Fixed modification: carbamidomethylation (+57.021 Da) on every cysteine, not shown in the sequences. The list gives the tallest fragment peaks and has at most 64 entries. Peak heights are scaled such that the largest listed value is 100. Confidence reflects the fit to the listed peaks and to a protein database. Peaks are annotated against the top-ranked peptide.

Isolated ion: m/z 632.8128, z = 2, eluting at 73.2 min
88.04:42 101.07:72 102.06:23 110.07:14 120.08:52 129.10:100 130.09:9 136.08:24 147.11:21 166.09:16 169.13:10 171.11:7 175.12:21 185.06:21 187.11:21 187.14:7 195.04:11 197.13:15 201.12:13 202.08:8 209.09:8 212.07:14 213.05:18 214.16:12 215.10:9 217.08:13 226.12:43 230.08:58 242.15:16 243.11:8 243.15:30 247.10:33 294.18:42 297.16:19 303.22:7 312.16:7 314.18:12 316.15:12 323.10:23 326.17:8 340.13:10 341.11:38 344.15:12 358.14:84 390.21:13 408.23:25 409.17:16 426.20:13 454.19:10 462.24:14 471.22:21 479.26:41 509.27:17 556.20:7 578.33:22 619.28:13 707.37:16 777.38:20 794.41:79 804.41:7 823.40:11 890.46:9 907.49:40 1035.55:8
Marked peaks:
mz,ion
166.09,y1 +F
294.18,y2 +K
408.23,y3 +N
479.26,y4 +A
578.33,y5 +V
707.37,y6 +E
794.41,y7 +S
907.49,y8 +L
1035.55,y9 +Q
230.08,b2 +DN
358.14,b3 +Q
471.22,b4 +L
462.24,y4-NH3
777.38,y7-NH3
890.46,y8-NH3
509.27,y9-H2O++
212.07,b2-H2O
213.05,b2-NH3
340.13,b3-H2O
341.11,b3-NH3
454.19,b4-NH3
88.04,a1
202.08,a2
171.11,internal VA
201.12,internal LS
214.16,internal QL-CO
217.08,internal SE
242.15,internal QL
243.11,internal NQ
243.15,internal NK
314.18,internal ANK
316.15,internal SEV
101.07,imm(Q)
102.06,imm(E)
120.08,imm(F)
Matches:
- DNQLSEVANKF [very high, 99%]
Modifications: none
Precursor error: +1.2 ppm
Bond coverage: 9 of 10
Protein match: Nucleolar and coiled-body phosphoprotein 1 (NOLC1, Q14978)
Position in protein: 24-34
Taxon: Homo sapiens
Precursor neutral mass: 1263.611 Da

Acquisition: Organism(s): Homo sapiens. Experimental condition: treatment: SP1 motif DNA; method: label-free; digestion: trypsin and LysC. Peptides were fragmented with HCD.